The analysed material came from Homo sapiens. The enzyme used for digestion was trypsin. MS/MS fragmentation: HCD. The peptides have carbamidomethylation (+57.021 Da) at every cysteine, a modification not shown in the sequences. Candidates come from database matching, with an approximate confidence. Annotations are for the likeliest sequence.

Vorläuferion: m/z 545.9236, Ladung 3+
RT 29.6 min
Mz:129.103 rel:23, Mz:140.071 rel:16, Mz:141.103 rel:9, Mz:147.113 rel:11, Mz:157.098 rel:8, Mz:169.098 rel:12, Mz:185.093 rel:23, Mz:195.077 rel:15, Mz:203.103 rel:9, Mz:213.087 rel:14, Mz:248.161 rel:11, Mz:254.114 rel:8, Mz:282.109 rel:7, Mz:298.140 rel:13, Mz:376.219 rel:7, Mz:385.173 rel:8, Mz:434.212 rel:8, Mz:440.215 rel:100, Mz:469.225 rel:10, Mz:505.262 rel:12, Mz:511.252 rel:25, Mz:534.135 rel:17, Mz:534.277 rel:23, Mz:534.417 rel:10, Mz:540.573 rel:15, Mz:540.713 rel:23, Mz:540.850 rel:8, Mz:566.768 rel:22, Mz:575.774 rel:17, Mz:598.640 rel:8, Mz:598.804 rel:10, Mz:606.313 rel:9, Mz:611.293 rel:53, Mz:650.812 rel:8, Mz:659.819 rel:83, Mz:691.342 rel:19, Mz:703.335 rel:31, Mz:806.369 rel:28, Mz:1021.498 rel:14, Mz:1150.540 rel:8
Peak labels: 147.113 (y1 +K) | 248.161 (y2 +T) | 376.219 (y3 +Q) | 505.262 (y4 +E) | 691.342 (y5 +W) | 806.369 (y6 +D) | 1021.498 (y8 +SK) | 511.252 (y8++) | 1150.540 (y9 +E) | 575.774 (y9++) | 611.293 (y10++ +A) | 659.819 (y11++ +P) | 440.215 (y11+++) | 703.335 (y12++ +S) | 469.225 (y12+++) | 129.103 (y1-H2O) | 566.768 (y9-H2O++) | 650.812 (y11-H2O++) | 213.087 (b2-H2O) | 203.103 (a2) | 141.103 (internal PA-CO) | 157.098 (internal SP-CO) | 169.098 (internal PA) | 185.093 (internal SP) | 298.140 (internal PAE) | 385.173 (internal SPAE)
Plausible peptides:
#1 ETSPAESKDWEQTK (near certain, 99%)
Mods: none
Formula: C69H106N18O28
Matched intensity: 77%
Cleavages seen: 11 of 13
From protein: Calreticulin-3 (CALR3, Q96L12)
Species: Homo sapiens